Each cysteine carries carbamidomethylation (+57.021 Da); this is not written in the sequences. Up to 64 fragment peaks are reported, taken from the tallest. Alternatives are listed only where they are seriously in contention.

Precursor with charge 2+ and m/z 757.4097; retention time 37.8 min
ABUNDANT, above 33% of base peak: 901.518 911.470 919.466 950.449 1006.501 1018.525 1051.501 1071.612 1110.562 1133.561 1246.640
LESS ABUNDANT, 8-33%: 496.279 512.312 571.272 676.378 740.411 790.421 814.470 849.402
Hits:
1. PAVLDVENPEFKR [confident]
Chemical formula: C68H108N18O21; Precursor error: +7.4 ppm; Intensity explained: 43%; Source protein: Magnesium-protoporphyrin IX monomethyl ester [oxidative] cyclase, chloroplastic (CRD1, Q9M591); Measured neutral mass: 1512.805 Da; Termini: one end was not made by the enzyme; Order taken from the database: P1-V3, P9-R13
Peak labels:
1246.640  y10
1133.561  y9
1018.525  y8
919.466  y7
676.378  y5
790.421  y6
496.279  b5

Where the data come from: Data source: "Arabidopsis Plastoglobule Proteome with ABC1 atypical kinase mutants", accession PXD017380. organism=Arabidopsis thaliana. The digestion used trypsin. Spectrometer: Q Exactive.